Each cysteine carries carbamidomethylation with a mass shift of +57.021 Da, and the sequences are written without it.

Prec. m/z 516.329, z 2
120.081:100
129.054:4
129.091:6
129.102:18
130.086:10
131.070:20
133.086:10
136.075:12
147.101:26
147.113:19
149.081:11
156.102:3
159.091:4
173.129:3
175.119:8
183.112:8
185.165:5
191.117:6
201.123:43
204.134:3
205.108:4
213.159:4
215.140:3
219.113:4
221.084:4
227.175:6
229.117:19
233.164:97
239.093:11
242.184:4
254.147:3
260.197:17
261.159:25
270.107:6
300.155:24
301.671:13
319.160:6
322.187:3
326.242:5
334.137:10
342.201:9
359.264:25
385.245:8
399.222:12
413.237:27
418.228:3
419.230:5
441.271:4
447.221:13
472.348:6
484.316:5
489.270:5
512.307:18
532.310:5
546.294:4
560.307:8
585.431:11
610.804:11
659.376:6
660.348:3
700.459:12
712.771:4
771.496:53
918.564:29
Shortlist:
#1 IFADLIVLK | 99%
Chemical formula: C51H86N10O12
Explained intensity: 71%
Protein: Alpha-1-acid glycoprotein 2 (Orm2, P07361)
Observed mass: 1030.643 Da
Residues whose order the peaks leave open: none
Matched peaks:
ion	m/z
y1+	147.113
y2+	260.197
y3+	359.264
y4+	472.348
y5+	585.431
y6+	700.459
y7+	771.496
y8+	918.564
b2+	261.159
b4+	447.221
b5+	560.307
y1-H2O+	129.102
y1-NH3+	130.086
y2-H2O+	242.184
a2+	233.164
a4+	419.230
a5+	532.310
int. IV-CO	185.165
int. FA-CO	191.117
int. DL-CO	201.123
int. IV	213.159
int. FA	219.113
int. LI	227.175
int. DL	229.117
int. ADL	300.155
int. LIV	326.242
int. FAD	334.137
int. DLI	342.201
int. ADLI	413.237
int. DLIV	441.271
imm. F	120.081

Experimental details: The sample material stems from Mus musculus. The sample: material: prostate tissue small extracellular vesicles; extract: ultracentrifugation with iodixanol density cushion. The proteins underwent trypsin digestion. For these measurements the instrument was Q Exactive HF and fragmentation was done by HCD.